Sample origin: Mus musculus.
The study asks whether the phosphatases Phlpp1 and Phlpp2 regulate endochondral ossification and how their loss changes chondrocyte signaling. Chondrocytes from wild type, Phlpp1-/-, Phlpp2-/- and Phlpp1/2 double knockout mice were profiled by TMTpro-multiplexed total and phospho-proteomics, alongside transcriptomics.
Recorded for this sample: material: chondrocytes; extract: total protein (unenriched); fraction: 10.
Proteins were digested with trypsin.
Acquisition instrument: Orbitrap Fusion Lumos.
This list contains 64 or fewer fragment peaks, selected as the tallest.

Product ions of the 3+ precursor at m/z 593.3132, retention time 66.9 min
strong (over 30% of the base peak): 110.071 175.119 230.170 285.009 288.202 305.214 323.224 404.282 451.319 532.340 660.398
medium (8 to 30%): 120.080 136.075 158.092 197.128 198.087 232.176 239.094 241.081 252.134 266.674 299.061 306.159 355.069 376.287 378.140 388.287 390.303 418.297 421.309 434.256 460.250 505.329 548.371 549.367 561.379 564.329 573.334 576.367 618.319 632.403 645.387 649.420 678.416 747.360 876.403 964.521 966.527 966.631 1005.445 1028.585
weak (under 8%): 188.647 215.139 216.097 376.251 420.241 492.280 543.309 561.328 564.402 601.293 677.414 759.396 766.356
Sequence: [+304.2071]-VQQLEEENTDLR
Est. probability: 99%
Formula: C68[13C]7H125N19[15N]2O28
Mass error: -0.0 ppm
Matched intensity: 40%
Cleavages seen: 9 of 11
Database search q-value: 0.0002
Protein match: Rab11 family-interacting protein 4 (Rab11fip4, Q8BQP8)
Residues: 425-436
Taxon: Mus musculus
Measured neutral mass: 1776.918 Da
Order taken from the database: N8-D10
Interpreted peaks:
404.282 b1
288.202 y2
532.340 b2
305.214 cleaved tag
660.398 b3
175.119 y1
876.403 y7
376.287 a1
1005.445 y8
618.319 y5
747.360 y6
158.092 y1-17
632.403 a3
601.293 y5-17